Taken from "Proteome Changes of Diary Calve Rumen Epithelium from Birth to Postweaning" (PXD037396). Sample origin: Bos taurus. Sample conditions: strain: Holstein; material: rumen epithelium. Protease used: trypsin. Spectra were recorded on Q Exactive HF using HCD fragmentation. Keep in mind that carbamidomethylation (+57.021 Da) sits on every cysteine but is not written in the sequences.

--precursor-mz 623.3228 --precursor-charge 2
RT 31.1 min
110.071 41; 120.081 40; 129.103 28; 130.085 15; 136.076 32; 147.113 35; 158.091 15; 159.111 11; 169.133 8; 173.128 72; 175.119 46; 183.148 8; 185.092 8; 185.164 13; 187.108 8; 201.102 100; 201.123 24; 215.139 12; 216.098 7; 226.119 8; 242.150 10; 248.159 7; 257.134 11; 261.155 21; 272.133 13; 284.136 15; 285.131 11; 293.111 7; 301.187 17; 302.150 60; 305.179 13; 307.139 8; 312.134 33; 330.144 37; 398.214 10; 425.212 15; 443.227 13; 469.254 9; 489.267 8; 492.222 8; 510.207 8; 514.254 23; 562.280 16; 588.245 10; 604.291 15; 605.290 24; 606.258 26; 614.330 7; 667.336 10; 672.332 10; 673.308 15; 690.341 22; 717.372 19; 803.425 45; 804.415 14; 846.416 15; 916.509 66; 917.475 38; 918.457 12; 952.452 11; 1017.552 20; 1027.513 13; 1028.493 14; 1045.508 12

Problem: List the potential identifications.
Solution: SLQAELDEVNK, probability 99%

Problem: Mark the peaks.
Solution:
- 173.128: a2
- 147.113: y1
- 129.103: y1-H2O
- 201.123: b2
- 514.254: y9-H2O^2+
- 261.155: y2
- 717.372: y6
- 301.187: a3
- 846.416: y7
- 130.085: y1-NH3
- 604.291: y5
- 1028.493: y9-NH3
- 1027.513: y9-H2O
- 1045.508: y9
- 489.267: y4

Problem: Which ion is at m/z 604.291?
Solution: Peak at m/z 604.291, assigned y5: the last 5 residues (DEVNK), charge 1+.

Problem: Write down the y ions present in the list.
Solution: y1, y2, y4, y5, y6, y7 and y9.

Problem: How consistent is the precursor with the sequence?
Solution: By calculation the m/z is 623.3197, which means an error of +5.0 ppm.

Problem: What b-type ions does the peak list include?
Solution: b2.